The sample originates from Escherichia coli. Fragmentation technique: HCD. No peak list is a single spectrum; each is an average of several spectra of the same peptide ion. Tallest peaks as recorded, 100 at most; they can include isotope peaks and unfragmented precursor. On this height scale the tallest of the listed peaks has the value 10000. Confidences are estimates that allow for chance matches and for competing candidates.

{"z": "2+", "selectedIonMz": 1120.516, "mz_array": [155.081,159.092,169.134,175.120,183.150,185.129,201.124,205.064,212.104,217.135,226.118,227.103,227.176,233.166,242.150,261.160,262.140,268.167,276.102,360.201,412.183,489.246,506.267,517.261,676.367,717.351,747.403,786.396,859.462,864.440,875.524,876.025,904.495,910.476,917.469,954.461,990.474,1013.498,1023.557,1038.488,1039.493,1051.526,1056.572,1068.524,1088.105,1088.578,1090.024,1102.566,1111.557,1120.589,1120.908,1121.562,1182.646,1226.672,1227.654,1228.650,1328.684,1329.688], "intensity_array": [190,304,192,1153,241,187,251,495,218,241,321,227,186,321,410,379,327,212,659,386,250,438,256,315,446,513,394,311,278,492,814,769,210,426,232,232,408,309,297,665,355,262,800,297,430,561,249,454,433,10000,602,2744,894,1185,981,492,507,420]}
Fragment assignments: 205.064 (b2); 212.104 (b3-CH4SO); 242.150 (internal-AGL); 262.140 (y2); 276.102 (b3); 412.183 (b5-CH4SO); 489.246 (y4-NH3); 506.267 (y4); 676.367 (y6); 747.403 (y7); 910.476 (y8); 1023.557 (y9); 1227.654 (y11); 1228.650 (y11 iso1); 1328.684 (y12); 1329.688 (y12 iso1)
Putative peptide: GM(+15.99)AAEGN(+0.98)TYTGFLYAGLMIDK (0.99)
Modified residues: oxidation on M2 and deamidation on N7; Elemental formula: C99H150N22O33S2; Calculated monoisotopic mass: 2239.0177 Da; Matched intensity: 19%; Protein match: Phosphoribosylamine--glycine ligase (purD, P15640); Location: 258-278